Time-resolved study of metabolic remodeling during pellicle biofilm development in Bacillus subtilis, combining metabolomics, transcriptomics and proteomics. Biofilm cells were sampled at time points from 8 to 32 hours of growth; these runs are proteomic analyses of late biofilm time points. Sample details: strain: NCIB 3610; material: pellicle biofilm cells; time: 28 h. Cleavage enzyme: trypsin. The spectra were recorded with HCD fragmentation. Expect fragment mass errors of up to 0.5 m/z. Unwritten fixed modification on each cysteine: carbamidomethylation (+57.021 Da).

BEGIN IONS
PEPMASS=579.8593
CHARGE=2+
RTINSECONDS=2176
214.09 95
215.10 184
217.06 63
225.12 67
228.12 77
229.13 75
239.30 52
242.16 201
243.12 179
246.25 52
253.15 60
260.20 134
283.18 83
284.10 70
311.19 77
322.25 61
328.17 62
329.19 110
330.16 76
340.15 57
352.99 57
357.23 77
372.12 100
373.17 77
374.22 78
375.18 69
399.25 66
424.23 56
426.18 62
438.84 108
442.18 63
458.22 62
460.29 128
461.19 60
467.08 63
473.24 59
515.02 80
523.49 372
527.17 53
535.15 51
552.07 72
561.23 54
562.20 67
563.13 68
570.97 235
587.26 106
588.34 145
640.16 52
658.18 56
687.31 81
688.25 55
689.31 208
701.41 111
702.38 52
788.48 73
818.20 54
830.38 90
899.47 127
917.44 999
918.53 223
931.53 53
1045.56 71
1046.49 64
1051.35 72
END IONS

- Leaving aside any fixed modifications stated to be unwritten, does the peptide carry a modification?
  No reportable modification.

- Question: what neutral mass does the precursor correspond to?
  In daltons, 1157.704, from (m/z − 1.00728) × 2.

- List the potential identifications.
  * IKSELQSLLK (prob. 99%)

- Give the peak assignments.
  - 214.09: a2
- 225.12: b2-NH3
- 242.16: b2
- 260.20: y2
- 311.19: b3-H2O
- 329.19: b3
- 458.22: b4
- 460.29: y4
- 523.49: y9^2
- 570.97: p-H2O^2
- 588.34: y5
- 701.41: y6
- 702.38: y6 M+1
- 830.38: y7
- 899.47: b8
- 917.44: y8
- 918.53: y8 M+1
- 1045.56: y9